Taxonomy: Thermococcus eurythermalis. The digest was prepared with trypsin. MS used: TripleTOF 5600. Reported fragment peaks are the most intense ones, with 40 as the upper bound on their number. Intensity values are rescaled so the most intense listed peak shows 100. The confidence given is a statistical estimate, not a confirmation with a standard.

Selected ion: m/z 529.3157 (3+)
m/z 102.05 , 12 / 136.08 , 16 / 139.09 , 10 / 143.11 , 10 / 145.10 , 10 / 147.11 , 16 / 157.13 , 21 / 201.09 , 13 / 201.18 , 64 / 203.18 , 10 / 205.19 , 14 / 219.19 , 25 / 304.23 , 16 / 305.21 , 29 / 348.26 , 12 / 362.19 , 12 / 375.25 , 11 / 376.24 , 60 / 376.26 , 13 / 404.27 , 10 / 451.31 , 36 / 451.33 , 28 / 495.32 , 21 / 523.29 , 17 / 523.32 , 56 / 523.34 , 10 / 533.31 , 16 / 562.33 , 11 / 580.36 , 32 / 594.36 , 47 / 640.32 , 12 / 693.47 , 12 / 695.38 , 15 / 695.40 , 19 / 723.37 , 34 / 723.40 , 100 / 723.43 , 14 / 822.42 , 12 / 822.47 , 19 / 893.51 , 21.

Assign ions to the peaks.
E immonium at 102.05 | AE internal at 201.09 | intact tag at 305.21 | a1 at 348.26 | b1 at 376.24 | y1 at 451.31 | a2 at 495.32 | b2 at 523.32 | y2 at 580.36 | b3 at 594.36 | y3 at 693.47 | a4 at 695.40 | b4 at 723.40 | b5 at 822.47 | b6 at 893.51

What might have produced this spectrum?
[+304.2054]-AFAEVAIEK[+304.2054] (firm)

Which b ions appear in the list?
b1, b2, b3, b4, b5 and b6.

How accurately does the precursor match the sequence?
m/z calculated: 529.3185. Resulting error: -5.3 ppm.

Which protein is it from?
Carbamoyltransferase (TEU_06100, A0A097QTX4), residues 692 to 700.

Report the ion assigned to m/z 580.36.
m/z 580.36: y2, the last 2 residues (EK), charge 1+.